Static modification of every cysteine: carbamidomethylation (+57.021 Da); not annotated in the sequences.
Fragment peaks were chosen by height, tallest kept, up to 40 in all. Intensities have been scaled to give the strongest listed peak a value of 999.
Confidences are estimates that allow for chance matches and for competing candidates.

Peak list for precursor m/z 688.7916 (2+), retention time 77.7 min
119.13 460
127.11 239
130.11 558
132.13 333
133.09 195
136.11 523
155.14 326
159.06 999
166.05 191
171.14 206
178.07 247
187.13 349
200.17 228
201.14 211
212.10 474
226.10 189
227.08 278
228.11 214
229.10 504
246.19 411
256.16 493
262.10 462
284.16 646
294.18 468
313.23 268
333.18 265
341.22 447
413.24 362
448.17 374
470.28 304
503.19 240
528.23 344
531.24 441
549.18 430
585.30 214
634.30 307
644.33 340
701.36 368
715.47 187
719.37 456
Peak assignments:
y1 +L 132.13
y2 +N 246.19
y6 715.47
b2 +TC 262.10
b5 +GDD 549.18
b7 +IG 719.37
Imm-W 159.06
Ranked matches:
1) TCGDDIGPWENL (99%)
Mods: only the fixed ones | Molecular formula: C58H85N15O22S | Calculated mass: 1375.5714 Da | Matched intensity: 23% | Precursor neutral mass: 1375.569 Da

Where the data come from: Protease: trypsin. Fragmented using HCD. Low-resolution MS/MS; allow 0.5 m/z on fragment masses.